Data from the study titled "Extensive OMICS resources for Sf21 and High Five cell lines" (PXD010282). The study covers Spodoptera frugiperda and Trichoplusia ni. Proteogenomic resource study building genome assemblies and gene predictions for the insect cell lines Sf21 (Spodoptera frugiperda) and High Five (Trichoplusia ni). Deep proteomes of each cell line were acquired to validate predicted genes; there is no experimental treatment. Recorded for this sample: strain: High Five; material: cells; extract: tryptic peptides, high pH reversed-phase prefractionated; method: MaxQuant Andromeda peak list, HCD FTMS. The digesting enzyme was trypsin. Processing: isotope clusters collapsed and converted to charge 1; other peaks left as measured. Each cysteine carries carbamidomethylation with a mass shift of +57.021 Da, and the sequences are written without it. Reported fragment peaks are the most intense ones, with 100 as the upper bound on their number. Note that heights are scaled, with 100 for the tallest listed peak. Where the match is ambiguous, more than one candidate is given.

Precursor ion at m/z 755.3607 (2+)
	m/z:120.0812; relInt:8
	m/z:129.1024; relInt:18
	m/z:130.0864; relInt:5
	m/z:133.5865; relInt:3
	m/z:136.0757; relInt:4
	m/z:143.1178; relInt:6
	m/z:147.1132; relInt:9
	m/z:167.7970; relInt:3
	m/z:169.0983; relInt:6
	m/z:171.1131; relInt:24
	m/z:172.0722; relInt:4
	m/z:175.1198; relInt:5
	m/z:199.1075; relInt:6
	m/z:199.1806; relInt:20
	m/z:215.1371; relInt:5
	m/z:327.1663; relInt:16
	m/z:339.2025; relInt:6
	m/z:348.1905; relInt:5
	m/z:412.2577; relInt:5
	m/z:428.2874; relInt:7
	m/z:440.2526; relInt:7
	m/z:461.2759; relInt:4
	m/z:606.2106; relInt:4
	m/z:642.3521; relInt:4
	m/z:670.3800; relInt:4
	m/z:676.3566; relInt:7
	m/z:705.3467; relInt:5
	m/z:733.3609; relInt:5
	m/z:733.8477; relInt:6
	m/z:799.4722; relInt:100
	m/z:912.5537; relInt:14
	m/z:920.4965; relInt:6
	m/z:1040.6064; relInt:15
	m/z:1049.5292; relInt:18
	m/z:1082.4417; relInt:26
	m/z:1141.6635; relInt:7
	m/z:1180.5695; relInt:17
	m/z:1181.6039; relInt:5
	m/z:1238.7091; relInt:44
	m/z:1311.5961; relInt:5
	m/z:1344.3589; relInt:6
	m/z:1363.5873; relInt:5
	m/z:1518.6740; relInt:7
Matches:
* TPMMEMLPEPAIK, carrying a sodium ion in place of a proton (+21.982 Da) at an undetermined site: 0.90
Protein match: 3-hydroxyacyl-CoA dehydrogenase type-2 (LOC113494026, A0A7E5VID2); Position in protein: 197-209; Taxon: Trichoplusia ni
Peak labels: 129.1024 y1-H2O, 130.0864 y1-NH3, 147.1132 y1, 171.1131 a2, 199.1075 b2, 428.2874 y4, 676.3566 y6, 920.4965 y8, 1049.5292 y9, 1082.4417 b9, 1180.5695 y10, 1311.5961 y11, 1363.5873 b12